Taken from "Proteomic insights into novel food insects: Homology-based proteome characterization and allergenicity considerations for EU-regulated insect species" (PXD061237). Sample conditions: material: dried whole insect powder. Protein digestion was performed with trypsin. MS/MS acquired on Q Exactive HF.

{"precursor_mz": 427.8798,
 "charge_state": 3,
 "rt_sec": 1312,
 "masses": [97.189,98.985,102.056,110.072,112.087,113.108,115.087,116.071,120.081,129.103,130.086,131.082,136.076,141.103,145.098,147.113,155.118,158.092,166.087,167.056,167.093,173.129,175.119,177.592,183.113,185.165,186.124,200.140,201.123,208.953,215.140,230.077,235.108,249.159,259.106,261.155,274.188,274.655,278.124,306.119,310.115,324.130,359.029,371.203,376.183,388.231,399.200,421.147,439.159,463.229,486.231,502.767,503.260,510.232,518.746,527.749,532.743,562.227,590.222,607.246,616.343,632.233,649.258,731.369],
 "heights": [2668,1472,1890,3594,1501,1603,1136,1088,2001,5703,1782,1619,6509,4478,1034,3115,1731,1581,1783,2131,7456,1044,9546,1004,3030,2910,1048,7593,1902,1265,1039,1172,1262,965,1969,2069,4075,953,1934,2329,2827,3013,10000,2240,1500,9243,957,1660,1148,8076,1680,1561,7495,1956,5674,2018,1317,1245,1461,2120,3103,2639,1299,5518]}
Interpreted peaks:
- y1 +R, 175.119
- y2 +V, 274.188
- y3 +N, 388.231
- y4 +D, 503.260
- y5 +L, 616.343
- y6 +D, 731.369
- y7(2+) +H[Carbamidomethyl], 463.229
- y8(2+) +E, 527.749
- y1-NH3, 158.092
- y3-NH3, 371.203
- y4-NH3, 486.231
- y8-H2O(2+), 518.746
- b5-NH3, 649.258
- a2, 200.140
- internal EH[Carbamidomethyl]D-H2O, 421.147
- internal EH[Carbamidomethyl]D, 439.159
- imm. E, 102.056
- imm. H, 110.072
- imm. R-NH3, 112.087
Candidate peptides:
#1 NLEH[Carbamidomethyl]DLDNVR (75%)